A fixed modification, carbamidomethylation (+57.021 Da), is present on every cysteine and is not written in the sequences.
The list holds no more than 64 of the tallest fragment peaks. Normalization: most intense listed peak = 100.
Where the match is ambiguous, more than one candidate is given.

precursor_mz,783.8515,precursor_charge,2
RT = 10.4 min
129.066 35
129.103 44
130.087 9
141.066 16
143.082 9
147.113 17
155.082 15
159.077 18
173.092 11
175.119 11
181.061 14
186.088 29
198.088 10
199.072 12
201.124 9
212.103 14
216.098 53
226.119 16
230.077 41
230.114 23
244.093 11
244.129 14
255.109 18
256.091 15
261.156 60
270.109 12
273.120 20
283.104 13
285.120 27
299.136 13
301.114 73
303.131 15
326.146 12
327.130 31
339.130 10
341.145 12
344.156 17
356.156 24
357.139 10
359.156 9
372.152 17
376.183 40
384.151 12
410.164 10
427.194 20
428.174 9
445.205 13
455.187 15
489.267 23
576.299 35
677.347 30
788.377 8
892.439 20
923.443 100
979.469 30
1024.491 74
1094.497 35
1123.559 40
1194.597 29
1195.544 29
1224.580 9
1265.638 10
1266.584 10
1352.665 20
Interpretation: AGGDATDSSQTSLDNK
Chance of being right: 99%
Molecular formula: C60H99N19O30 | Precursor mass error: +5.1 ppm | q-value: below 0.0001 | Protein: TOG domain-containing protein (CLASP2, A0ABI7WBB5) | Neutral mass: 1565.688 Da
Fragment annotation:
ion	m/z
b4	301.114
y2	261.156
y1-H2O	129.103
internal GGD	230.077
y3	376.183
y10	1094.497
y5	576.299
b2	129.066
y6	677.347
y9	979.469
b3	186.088
y11	1195.544
internal SSQ-H2O	285.120
y4	489.267
y8	892.439
a4	273.120
a5	344.156
y1	147.113
b5	372.152
internal SSQ	303.131
b6-H2O	455.187
y2-NH3	244.129
b4-H2O	283.104
internal GDA	244.093
y12	1266.584
y3-NH3	359.156
y1-NH3	130.087
y7-NH3	788.377

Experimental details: The sample originates from Felis catus. Sample details: material: brain tissue; health: healthy. The protease used was trypsin. Measured on Q Exactive HF (HCD).